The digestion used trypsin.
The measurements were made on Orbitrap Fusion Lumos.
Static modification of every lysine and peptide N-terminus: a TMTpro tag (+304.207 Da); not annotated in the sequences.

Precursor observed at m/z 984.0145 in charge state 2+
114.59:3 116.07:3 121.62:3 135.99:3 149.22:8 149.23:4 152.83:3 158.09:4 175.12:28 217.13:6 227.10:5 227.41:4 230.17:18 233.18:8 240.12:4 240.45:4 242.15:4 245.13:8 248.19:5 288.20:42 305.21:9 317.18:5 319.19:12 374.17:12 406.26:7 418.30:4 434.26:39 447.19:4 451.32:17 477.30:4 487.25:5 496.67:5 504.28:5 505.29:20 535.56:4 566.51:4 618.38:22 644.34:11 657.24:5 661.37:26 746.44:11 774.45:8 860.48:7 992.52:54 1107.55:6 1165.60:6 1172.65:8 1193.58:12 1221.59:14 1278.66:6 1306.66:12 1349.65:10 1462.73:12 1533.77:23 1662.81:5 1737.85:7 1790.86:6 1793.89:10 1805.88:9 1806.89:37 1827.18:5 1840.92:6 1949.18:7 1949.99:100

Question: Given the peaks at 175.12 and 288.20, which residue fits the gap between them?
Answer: The residue mass of leucine or isoleucine (L/I) is 113.08, which matches the gap of 113.08.

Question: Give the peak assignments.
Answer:
158.09	y1-NH3
175.12	y1
217.13	int(PF-CO)
242.15	int(LQ)
245.13	int(PF)
288.20	y2
305.21	tag ion
374.17	int(PFE)
406.26	a1
434.26	b1
447.19	int(DW[Dioxidation]L)
477.30	a2
487.25	int(LPFE)
505.29	b2
618.38	b3
644.34	y5-NH3
661.37	y5
746.44	b4
774.45	y6
860.48	b5
992.52	y7
1107.55	y8
1193.58	b7
1221.59	y9
1278.66	a8
1306.66	b8
1349.65	y10
1462.73	y11
1533.77	y12
1662.81	b11-NH3

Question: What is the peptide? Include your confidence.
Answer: EALQNDW[Dioxidation]LPFELR
ID confidence: strong

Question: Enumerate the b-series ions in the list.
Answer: b1, b2, b3, b4, b5, b7 and b8.

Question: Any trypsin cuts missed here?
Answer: None were missed.

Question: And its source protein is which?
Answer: UBX domain-containing protein 6 (Ubxn6, Q99PL6), residues 368 to 380.